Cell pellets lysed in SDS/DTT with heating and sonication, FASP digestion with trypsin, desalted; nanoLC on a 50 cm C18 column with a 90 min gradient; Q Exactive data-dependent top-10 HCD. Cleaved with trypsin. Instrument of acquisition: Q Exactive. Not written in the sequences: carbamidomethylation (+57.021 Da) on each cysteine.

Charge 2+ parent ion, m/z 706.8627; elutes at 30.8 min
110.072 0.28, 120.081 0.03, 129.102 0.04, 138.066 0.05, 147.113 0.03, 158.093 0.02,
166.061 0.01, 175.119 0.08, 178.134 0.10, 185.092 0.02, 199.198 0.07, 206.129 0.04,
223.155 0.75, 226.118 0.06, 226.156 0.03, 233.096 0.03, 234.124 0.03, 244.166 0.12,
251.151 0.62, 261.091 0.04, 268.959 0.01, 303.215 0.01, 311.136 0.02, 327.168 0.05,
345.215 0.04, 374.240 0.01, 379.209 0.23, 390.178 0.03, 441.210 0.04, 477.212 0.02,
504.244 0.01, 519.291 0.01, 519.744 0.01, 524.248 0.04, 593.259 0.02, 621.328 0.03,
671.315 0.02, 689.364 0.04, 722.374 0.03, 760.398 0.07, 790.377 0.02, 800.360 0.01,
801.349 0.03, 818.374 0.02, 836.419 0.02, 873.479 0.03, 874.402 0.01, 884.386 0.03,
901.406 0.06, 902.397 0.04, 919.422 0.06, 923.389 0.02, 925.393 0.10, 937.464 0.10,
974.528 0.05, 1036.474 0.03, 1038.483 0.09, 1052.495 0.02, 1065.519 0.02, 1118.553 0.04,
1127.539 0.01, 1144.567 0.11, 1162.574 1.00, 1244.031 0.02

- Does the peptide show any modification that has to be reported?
  No, none.

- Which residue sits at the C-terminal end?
  It is lysine (K).

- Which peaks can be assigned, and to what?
  110.072 (imm. H), 120.081 (imm. F), 129.102 (y1-H2O), 147.113 (y1), 223.155 (a2), 226.118 (internal PQ), 226.156 (y2-H2O), 244.166 (y2), 251.151 (b2), 327.168 (internal PQT), 345.215 (y3), 441.210 (internal PQTN), 621.328 (y5), 722.374 (y6), 836.419 (y7), 937.464 (y8), 1065.519 (y9), 1144.567 (y10-H2O), 1162.574 (y10)

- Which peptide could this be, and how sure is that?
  {"HLPQTNTFETPK": "99%"}

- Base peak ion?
  That's y10 at m/z 1162.574, in other words the last 10 residues (PQTNTFETPK), charge 1+.

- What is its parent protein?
  Carbohydrate ABC transporter substrate-binding protein (FUT82_11710, A0AAE6M941, Treponema phagedenis), residues 360 to 371; the same sequence is also encoded elsewhere (other genes: 1).

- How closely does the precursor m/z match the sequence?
  By calculation the m/z is 706.8621, which means an error of +0.9 ppm.